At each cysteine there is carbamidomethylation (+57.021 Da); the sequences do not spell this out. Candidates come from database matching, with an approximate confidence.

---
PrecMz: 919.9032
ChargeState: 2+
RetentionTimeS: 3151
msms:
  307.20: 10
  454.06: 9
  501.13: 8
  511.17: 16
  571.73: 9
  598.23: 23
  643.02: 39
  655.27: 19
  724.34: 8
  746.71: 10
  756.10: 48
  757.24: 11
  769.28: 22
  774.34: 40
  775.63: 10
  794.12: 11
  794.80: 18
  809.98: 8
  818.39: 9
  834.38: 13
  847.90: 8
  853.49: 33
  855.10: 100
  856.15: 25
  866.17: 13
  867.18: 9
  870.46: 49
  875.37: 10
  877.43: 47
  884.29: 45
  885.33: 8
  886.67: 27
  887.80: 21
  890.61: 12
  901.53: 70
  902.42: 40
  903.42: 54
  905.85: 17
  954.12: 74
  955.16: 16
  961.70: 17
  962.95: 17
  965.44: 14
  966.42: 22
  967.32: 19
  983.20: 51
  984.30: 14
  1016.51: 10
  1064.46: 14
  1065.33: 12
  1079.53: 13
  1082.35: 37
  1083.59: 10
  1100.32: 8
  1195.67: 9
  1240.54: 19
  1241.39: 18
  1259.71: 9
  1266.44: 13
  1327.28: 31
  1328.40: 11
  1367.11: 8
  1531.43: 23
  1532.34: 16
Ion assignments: 307.20: y2; 454.06: y3; 511.17: y4; 598.23: y5; 655.27: y6; 769.28: y7; 884.29: y8; 885.33: y8+i; 983.20: y9; 984.30: y9+i; 1064.46: y10-H2O; 1082.35: y10; 1266.44: y12
Sequences that fit: {"[Carbamyl]-DDDIAALVVDNGSGM[Oxidation]CK": "85%"}
Elemental formula: C72H119N21O31S2 | Bond coverage: 10 of 16 | From protein: Actin, cytoplasmic 1 (Actb, P60710) | Observed mass: 1837.792 Da | Order not shown by the fragments: D1-A5, A6-L7, C16-K17

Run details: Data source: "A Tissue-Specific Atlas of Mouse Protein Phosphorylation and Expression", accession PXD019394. This one is from Mus musculus. The sample: run type: fraction series; material: testis; extract: phosphopeptides, SCX-IMAC enrichment; fraction: 3. The peptides come from proteins digested with trypsin. Instrument: LTQ Orbitrap; fragmentation: CID. Fragments were measured at unit resolution, so match them within 0.5 m/z.